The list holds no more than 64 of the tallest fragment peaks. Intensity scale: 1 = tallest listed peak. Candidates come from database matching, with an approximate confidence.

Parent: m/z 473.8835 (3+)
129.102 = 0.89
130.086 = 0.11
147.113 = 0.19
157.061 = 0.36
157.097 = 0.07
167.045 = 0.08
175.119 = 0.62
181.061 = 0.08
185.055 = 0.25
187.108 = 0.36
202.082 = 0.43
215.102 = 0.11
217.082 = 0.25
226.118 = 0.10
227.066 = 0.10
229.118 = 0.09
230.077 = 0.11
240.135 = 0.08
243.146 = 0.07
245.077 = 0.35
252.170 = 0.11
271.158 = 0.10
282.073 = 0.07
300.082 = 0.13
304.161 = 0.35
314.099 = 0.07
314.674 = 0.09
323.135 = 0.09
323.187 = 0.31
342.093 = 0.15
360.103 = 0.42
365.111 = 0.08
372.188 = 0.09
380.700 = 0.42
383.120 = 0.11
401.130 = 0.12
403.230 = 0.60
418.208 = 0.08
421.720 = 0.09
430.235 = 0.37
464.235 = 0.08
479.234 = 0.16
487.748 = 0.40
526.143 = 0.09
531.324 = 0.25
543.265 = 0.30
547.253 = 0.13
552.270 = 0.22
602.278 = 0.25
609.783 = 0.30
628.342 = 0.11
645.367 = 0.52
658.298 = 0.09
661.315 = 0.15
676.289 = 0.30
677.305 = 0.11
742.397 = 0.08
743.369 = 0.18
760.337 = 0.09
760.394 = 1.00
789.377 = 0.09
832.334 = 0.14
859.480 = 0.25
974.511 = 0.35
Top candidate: SNDEDVDNKVER (prob. 99%)
Mods: none | Calculated monoisotopic mass: 1418.6274 Da | Mass error: +0.9 ppm | Species: Homo sapiens | Order taken from the database: S1-N2
Interpreted peaks: y1 = 175.119, b2-NH3 = 185.055, int(DV-CO) = 187.108, b2 = 202.082, int(DV) = 215.102, int(DE-CO) = 217.082, int(DE-H2O) = 227.066, int(VE) = 229.118, int(ND) = 230.077, int(NK) = 243.146, int(DE) = 245.077, b3-NH3 = 300.082, y2 = 304.161, y5-NH3++ = 314.674, y5++ = 323.187, int(DED-H2O) = 342.093, int(DED) = 360.103, y6-NH3++ = 372.188, y6++ = 380.700, y3 = 403.230, y7-NH3++ = 421.720, y7++ = 430.235, y8-NH3++ = 479.234, y8++ = 487.748, y4 = 531.324, y9-H2O++ = 543.265, y9++ = 552.270, y10++ = 609.783, y5-NH3 = 628.342, y5 = 645.367, y6-NH3 = 743.369, y6 = 760.394

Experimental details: Sample from Homo sapiens. Experimental condition: clinical group: histologically normal; time: fetal; material: gut; extract: basic reversed-phase peptide fractionation; method: basic reversed-phase fractionation, LTQ Orbitrap Elite; fraction: 13. Peptides were fragmented with HCD.